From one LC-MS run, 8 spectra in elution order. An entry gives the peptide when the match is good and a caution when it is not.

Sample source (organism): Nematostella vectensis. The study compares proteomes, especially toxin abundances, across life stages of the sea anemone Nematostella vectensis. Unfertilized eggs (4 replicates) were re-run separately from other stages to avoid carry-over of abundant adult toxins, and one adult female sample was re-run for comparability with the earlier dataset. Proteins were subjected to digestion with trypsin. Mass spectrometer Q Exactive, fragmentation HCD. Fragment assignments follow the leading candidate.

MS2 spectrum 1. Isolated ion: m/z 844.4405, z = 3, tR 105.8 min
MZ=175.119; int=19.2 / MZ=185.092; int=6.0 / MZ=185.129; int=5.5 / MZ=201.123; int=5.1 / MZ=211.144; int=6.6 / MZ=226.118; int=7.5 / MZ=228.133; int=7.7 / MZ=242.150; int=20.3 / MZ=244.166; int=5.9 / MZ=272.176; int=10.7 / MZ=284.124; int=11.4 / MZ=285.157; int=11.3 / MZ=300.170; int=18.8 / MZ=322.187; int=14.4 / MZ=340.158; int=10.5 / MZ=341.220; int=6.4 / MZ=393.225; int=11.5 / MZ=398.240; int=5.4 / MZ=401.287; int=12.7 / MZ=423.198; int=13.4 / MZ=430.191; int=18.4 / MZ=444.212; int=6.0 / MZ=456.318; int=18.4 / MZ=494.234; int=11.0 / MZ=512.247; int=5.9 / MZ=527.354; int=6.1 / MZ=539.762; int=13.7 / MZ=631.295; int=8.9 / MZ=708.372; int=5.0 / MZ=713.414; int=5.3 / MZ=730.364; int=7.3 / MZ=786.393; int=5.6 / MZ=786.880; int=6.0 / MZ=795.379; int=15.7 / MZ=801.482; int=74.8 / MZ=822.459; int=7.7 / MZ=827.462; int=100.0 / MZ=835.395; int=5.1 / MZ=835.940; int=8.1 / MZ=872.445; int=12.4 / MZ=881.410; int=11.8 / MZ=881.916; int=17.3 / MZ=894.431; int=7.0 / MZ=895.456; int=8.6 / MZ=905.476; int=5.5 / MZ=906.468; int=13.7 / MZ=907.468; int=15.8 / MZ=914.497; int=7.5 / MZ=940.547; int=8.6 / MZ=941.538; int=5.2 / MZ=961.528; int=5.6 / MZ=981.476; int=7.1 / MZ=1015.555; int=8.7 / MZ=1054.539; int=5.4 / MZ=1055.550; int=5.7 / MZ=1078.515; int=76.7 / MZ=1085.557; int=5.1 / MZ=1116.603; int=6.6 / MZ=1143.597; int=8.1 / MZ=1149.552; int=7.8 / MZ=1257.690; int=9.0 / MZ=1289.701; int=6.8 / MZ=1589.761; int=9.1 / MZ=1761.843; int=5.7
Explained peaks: y1 +R 175.119 | y2 +F 322.187 | y3 +A 393.225 | y6 +SLD 708.372 | y8 +GE 894.431 | y9 +S 981.476 | y10 +P 1078.515 | y10^2+ 539.762 | y11 +A 1149.552 | y16 1589.761 | y16^2+ 795.379 | y22^3+ 730.364 | b2 +IQ 242.150 | b3 +V 341.220 | b7 713.414 | b9 +QV 940.547 | int(PGA) 226.118 | int(PGANTA) 512.247
Assignment: IQVSSVVQVPGANTAPSGESLDAFR with an M+2 precursor
Probability: 99%
Close rivals: -
Modified residues: none; Molecular formula: C109H177N31O38; Calculated mass: 2528.2871 Da; Intensity explained: 30%; Cleavages seen: 12 of 24; Protein match: Solute carrier family 12 member 2 (NEMVEDRAFT_v1g238013, A7RG55)

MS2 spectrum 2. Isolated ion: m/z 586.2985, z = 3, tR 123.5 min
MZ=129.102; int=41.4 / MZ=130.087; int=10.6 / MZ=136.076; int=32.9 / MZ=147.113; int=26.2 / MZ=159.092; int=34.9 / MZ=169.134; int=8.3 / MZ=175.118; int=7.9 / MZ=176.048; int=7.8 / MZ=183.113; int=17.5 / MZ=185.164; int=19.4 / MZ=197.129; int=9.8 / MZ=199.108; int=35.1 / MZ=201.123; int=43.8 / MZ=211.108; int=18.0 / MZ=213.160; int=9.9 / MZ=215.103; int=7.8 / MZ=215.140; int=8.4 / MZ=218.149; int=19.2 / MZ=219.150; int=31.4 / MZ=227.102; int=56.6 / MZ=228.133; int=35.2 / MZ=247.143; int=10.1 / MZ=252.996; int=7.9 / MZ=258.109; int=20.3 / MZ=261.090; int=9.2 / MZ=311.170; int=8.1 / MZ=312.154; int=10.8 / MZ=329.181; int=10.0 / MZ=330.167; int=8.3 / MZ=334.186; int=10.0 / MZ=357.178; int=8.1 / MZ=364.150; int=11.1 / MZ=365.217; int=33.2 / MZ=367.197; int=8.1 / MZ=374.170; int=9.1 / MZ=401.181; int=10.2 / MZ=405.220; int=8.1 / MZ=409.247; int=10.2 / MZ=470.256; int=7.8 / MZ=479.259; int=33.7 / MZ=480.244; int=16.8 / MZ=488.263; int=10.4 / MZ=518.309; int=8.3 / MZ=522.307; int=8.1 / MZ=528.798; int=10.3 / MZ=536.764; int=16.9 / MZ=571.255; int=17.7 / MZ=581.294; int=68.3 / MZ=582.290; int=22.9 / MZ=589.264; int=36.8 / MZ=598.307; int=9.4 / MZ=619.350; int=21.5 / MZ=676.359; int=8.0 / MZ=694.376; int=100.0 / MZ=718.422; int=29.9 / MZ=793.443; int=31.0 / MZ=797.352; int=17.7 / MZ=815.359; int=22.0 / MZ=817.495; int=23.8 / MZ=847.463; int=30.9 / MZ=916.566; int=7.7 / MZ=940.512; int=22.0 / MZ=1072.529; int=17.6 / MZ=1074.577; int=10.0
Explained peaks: y1 +K 147.113 | y2 +A 218.149 | y3 +F 365.217 | y3^2+ 183.113 | y4 +D 480.244 | y5 +T 581.294 | y6 +L 694.376 | y7 +V 793.443 | y8 +F 940.512 | b3 +QSL 329.181 | b5 +ME 589.264 | b7 +PE 815.359 | y1-H2O 129.102 | y1-NH3 130.087 | y2-NH3 201.123 | y6-H2O 676.359 | b3-H2O 311.170 | b3-NH3 312.154 | b5-H2O 571.255 | b7-H2O 797.352 | int(VL-CO) 185.164 | int(LT-H2O) 197.129 | int(EP-CO) 199.108 | int(VL) 213.160 | int(LT) 215.140 | int(FV-CO) 219.150 | int(EP) 227.102 | int(FV) 247.143 | int(ME) 261.090 | int(LTD) 330.167 | int(TDF) 364.150 | int(PEF) 374.170
Assignment: QSLMEPEFVLTDFAK with an M+2 precursor
Probability: 99%
Close rivals: -
Modified residues: none; Molecular formula: C80H123N17O25S; Calculated mass: 1753.8597 Da; Intensity explained: 61%; Cleavages seen: 10 of 14; Protein match: E1 ubiquitin-activating enzyme (NEMVEDRAFT_v1g129964, A7SSG6)

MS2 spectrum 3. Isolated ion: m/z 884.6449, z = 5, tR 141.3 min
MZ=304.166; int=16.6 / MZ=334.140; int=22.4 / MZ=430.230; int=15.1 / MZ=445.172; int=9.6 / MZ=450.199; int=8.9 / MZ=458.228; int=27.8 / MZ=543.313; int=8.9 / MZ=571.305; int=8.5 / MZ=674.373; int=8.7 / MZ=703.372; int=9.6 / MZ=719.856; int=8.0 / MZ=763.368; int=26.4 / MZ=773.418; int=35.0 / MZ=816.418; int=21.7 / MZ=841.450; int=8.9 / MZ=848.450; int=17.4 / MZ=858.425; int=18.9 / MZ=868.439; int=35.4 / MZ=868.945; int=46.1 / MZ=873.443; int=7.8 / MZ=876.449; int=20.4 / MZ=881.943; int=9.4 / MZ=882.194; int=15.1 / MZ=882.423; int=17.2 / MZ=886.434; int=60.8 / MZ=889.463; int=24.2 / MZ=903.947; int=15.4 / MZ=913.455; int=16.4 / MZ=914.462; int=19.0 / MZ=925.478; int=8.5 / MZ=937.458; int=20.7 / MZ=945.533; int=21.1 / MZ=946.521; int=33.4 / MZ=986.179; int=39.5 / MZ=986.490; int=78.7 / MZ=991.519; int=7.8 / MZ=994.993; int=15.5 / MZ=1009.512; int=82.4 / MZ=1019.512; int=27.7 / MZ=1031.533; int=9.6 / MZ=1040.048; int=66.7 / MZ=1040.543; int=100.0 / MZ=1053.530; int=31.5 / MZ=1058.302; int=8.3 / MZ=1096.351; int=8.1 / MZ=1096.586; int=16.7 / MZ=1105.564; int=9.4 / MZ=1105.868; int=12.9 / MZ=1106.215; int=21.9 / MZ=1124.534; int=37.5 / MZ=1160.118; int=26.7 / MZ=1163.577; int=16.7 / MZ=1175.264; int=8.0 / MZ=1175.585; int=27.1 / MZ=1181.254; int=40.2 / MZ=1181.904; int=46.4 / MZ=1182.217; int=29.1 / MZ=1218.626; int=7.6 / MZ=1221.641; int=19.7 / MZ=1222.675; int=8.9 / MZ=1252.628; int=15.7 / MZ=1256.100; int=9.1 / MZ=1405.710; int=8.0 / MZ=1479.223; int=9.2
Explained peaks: y8 1009.512 | y9 +D 1124.534 | y10 +K 1252.628 | y11^2+ +W 719.856 | y14^2+ +PTV 868.439 | y20^2+ 1256.100 | y22^3+ +NL 913.455 | y28^3+ 1105.564 | y31^3+ +IPE 1218.626 | b4 430.230 | b7 +GFE 763.368 | b8 +I 876.449 | y8-H2O 991.519 | b8-H2O 858.425 | a8 848.450 | int(GFE) 334.140 | y14^2+ isotope 868.945
Assignment: STLQGFEIPEGTTVFANLWSLHHDPTVWKDPFTFNLDR with an M+3 precursor
Probability: 65%
Close rivals: STLQGFEIPEGTTVFAN[Deamidated]LWSLHHDPTVWKDPFTFNLDR with an M+2 precursor (prob. 25%)
Either deamidation, or the instrument picked a heavier isotope.
Protein match: Cytochrome P450 (NEMVEDRAFT_v1g238893, A7RK94)

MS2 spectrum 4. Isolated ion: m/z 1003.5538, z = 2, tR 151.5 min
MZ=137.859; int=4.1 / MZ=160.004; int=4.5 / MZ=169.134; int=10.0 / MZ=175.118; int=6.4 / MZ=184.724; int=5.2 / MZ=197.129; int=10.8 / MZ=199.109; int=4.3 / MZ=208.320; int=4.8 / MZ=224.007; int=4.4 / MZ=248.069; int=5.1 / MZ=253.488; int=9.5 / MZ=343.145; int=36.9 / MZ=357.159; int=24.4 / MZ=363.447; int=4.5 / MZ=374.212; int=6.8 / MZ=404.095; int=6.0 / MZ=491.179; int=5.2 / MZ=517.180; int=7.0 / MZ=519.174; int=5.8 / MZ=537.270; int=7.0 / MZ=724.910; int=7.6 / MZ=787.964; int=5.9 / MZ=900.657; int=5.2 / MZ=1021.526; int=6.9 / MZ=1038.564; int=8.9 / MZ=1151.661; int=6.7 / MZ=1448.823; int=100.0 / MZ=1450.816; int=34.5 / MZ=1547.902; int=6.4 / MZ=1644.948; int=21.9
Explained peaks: y1 +R 175.118 | y3 +AQ 374.212 | y4 +Y 537.270 | y8 1038.564 | y9 +L 1151.661 | y12 +PSL 1448.823 | y12^2+ 724.910 | y13 +V 1547.902 | y14 +P 1644.948 | y8-NH3 1021.526 | b3-H2O 343.145 | b13-H2O 1450.816 | int(PV-CO) 169.134 | int(PV) 197.129 | int(SC[Carbamidomethyl]) 248.069 | int(C[Carbamidomethyl]PV) 357.159
Assignment: ISC[Carbamidomethyl]PVPSLLQFLLYAQR with an M+1 precursor
Probability: 99%
Close rivals: -
Modified residues: carbamidomethylation on C3; Molecular formula: C93H149N23O24S; Calculated mass: 2004.0867 Da; Intensity explained: 80%; Cleavages seen: 8 of 16; Protein match: Sortilin-related receptor (NEMVEDRAFT_v1g240569, A7RTH9)

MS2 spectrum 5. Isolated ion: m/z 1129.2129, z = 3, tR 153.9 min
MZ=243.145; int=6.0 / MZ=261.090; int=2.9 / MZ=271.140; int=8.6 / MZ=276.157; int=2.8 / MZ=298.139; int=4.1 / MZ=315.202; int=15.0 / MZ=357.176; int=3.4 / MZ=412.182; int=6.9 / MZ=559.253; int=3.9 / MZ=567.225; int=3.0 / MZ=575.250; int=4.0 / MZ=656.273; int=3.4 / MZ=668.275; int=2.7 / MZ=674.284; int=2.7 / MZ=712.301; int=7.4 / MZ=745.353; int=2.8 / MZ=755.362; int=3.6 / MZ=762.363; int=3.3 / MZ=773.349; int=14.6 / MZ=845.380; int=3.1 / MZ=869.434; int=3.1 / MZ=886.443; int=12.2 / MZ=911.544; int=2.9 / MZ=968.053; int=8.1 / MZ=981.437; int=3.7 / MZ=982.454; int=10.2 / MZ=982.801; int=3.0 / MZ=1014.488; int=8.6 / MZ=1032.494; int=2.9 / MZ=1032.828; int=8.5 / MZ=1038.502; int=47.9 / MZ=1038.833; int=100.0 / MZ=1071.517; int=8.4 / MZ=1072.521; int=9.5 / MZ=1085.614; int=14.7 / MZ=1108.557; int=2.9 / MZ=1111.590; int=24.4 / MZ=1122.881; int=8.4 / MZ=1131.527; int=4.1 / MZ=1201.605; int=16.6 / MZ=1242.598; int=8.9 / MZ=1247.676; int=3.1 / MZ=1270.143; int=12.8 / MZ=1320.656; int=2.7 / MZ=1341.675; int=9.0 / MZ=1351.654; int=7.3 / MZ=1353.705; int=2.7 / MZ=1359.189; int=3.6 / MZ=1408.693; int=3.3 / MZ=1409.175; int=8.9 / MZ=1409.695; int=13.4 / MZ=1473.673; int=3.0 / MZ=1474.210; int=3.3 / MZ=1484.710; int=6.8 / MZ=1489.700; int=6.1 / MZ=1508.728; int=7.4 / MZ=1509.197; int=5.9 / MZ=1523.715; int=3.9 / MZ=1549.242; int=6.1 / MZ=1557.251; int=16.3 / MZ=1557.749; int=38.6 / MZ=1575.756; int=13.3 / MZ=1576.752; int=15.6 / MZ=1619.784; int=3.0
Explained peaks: y2 +EK 276.157 | y4 +C[Carbamidomethyl]M 567.225 | y5 +T 668.275 | y8 +EIA 981.437 | y13 1523.715 | y13^2+ 762.363 | y20^2+ 1201.605 | y21^2+ +H 1270.143 | y22^2+ +Y 1351.654 | y23^2+ +N 1408.693 | y25^2+ +AE 1508.728 | y26^2+ +P 1557.251 | y26^3+ 1038.502 | b3 +GNV 271.140 | b8 845.380 | b9 +H 982.454 | y14-NH3 1619.784 | a3 243.145 | precursor-NH3^3+ 1122.881 | int(PAE) 298.139 | int(PAEN) 412.182 | int(PAENY) 575.250 | int(PAENYH) 712.301 | y26^3+ isotope 1038.833 | y26^2+ isotope 1557.749
Assignment: GNVPAENYHFFMNILLGTLRDEIATC[Carbamidomethyl]MEK with an M+2 precursor
Probability: 90%
Close rivals: -
Modified residues: carbamidomethylation on C26; Molecular formula: C149H231N39O45S3; Calculated mass: 3382.6148 Da; Intensity explained: 54%; Cleavages seen: 11 of 28; Protein match: 26S proteasome non-ATPase regulatory subunit 8 (NEMVEDRAFT_v1g190193, A7SIL7)

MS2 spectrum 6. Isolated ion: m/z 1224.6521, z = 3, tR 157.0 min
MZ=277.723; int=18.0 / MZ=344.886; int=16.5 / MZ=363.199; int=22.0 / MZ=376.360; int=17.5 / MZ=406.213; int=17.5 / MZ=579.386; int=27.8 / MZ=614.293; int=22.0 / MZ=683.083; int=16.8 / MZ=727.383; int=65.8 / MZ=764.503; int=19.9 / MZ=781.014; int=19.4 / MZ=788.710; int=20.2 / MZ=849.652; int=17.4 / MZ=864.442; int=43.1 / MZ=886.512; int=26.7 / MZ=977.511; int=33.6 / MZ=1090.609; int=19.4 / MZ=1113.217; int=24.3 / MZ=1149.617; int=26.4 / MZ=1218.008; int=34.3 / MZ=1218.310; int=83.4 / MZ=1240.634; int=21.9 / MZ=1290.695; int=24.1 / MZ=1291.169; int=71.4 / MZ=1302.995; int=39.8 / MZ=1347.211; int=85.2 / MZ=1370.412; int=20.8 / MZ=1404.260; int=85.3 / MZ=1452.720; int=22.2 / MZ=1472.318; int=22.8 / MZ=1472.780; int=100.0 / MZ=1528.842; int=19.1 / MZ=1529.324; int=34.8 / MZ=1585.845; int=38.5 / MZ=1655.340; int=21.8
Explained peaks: y3 +STR 363.199 | y23^2+ 1240.634 | y24^2+ +T 1291.169 | y26^2+ +LL 1404.260 | y27^2+ +H 1472.780 | y28^2+ +I 1529.324 | y29^2+ +I 1585.845 | y31^3+ +FE 1149.617 | b5 614.293 | b6 +I 727.383 | b7 +H 864.442 | b8 +L 977.511 | b9 +L 1090.609 | precursor-H2O^3+ 1218.310
Assignment: HSFEIIHLLTGENPLQVLVN[Deamidated]AIINSGPREDSTR with an M+1 precursor
Probability: 35%
Close rivals: HSFEIIHLLTGENPLQVLVNAIIN[Deamidated]SGPREDSTR with an M+1 precursor (prob. 35%); HSFEIIHLLTGENPLQ[Deamidated]VLVNAIINSGPREDSTR with an M+1 precursor (prob. 10%); HSFEIIHLLTGEN[Deamidated]PLQVLVNAIINSGPREDSTR with an M+1 precursor (prob. 10%)
Protein match: Small ribosomal subunit protein uS7 domain-containing protein (NEMVEDRAFT_v1g160743, A7RMZ3)

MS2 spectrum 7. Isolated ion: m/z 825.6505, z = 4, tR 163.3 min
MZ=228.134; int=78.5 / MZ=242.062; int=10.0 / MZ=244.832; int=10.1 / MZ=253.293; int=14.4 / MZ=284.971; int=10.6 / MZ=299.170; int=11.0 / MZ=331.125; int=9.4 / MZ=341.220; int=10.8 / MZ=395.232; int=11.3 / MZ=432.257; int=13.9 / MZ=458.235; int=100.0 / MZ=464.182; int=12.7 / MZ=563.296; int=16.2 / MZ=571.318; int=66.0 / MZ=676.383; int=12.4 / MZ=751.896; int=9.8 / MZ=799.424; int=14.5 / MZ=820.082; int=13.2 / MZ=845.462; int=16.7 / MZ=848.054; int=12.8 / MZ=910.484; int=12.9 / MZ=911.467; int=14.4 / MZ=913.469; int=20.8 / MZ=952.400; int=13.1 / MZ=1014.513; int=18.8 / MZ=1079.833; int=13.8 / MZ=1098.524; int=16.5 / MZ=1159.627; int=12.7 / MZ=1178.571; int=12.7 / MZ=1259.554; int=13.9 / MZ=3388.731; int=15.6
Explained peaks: y4 458.235 | y5 +L 571.318 | y7 +DI 799.424 | y8 +N 913.469 | y9 +T 1014.513 | b2 +LN 228.134 | b3 +I 341.220 | y20-H2O^2+ 1178.571 | b4-NH3 395.232 | int(NIA) 299.170 | int(TND) 331.125
Assignment: LNIAMSFFVDHLYFYATSYTNDILGPER with an M+2 precursor
Probability: 85%
Close rivals: something else (prob. 15%)
Modified residues: none; Molecular formula: C154H221N35O44S; Calculated mass: 3296.5852 Da; Intensity explained: 57%; Cleavages seen: 7 of 27

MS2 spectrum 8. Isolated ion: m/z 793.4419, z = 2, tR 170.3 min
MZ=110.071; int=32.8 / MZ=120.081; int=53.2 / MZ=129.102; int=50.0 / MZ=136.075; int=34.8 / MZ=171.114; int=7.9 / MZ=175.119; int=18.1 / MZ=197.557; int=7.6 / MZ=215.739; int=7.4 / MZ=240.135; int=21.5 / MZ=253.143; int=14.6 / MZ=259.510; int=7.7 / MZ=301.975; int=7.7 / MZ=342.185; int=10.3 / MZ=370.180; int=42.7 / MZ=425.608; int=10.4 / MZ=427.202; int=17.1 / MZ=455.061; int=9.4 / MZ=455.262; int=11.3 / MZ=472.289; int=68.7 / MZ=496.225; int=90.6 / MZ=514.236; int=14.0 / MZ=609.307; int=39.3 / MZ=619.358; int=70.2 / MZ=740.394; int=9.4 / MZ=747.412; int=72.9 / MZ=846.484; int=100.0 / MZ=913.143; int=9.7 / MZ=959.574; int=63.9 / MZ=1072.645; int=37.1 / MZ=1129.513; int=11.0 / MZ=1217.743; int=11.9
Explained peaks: y1 +R 175.119 | y4 +PSL 472.289 | y5 +F 619.358 | y6 +Q 747.412 | y7 +V 846.484 | y8 +L 959.574 | y9 +L 1072.645 | b3 +C[Pyro-carbamidomethyl]II 370.180 | b4 +G 427.202 | b5 +S 514.236 | b7 +LL 740.394 | y4-NH3 455.262 | b5-H2O 496.225 | b6-H2O 609.307 | a3 342.185 | int(IG) 171.114 | immonium F 120.081
Assignment: C[Pyro-carbamidomethyl]IIGSLLVQFPSLR
Probability: 70%
Close rivals: something else (prob. 30%)